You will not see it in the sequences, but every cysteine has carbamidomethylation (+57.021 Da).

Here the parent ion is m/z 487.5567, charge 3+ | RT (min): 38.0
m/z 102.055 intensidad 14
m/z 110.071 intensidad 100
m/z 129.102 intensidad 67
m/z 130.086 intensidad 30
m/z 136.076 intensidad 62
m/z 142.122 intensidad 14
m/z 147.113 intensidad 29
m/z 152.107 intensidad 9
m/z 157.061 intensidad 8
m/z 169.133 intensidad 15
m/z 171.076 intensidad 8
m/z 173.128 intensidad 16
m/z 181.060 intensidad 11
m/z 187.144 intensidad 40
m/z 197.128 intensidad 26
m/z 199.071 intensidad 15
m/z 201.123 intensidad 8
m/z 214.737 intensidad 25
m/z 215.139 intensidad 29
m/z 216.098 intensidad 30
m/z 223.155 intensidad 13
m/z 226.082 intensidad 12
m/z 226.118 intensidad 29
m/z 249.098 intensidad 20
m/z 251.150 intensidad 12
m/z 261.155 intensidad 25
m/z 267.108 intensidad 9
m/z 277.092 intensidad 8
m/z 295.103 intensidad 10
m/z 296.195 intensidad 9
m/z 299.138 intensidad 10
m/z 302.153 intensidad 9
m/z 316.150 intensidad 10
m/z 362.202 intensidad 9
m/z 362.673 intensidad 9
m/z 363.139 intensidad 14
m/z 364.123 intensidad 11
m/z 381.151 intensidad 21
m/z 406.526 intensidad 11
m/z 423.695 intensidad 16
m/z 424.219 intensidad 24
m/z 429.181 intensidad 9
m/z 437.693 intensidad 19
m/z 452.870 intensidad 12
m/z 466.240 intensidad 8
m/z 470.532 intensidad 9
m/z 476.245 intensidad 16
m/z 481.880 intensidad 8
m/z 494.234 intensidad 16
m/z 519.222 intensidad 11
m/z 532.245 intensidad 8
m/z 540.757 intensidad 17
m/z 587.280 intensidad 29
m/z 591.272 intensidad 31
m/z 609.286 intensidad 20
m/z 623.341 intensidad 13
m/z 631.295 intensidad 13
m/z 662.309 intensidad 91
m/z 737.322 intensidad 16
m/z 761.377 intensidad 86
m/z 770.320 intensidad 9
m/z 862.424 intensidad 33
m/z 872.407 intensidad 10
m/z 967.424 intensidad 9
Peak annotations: 102.055 is immonium E; 110.071 is immonium H; 129.102 is y(1)-H2O+; 130.086 is y(1)-NH3+; 136.076 is immonium Y; 147.113 is y(1)+; 216.098 is a(2)+; 226.082 is b(2)-H2O+; 261.155 is y(2)+; 362.673 is y(5)++; 363.139 is b(3)-H2O+; 364.123 is b(3)-NH3+; 381.151 is b(3)+; 406.526 is y(9)+++; 424.219 is y(3)+; 429.181 is b(7)-NH3++; 437.693 is b(7)++; 466.240 is a(4)+; 481.880 is parent-NH3+++; 494.234 is b(4)+; 519.222 is b(8)++; 532.245 is y(8)-NH3++; 540.757 is y(8)++; 587.280 is y(4)+; 609.286 is y(9)++; 737.322 is b(6)+; 967.424 is y(7)+
Hits:
* NEHIENHYYNK 50%
* NEHLENHYYNK 50%
The sequence fits with Ile and with Leu.

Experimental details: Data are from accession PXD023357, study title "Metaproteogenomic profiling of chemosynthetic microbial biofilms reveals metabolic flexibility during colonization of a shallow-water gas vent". The sample: organism: microbial mat metagenome (Epsilon- and Gammaproteobacteria); material: filamentous microbial biofilm; setting: shallow-water marine gas vent, about 3 m depth; extract: total protein, Laemmli buffer and urea, in-gel trypsin digest; method: label-free nanoLC-MS/MS, C18, Q Exactive HF, data-dependent acquisition. Enzyme used for proteolysis: trypsin.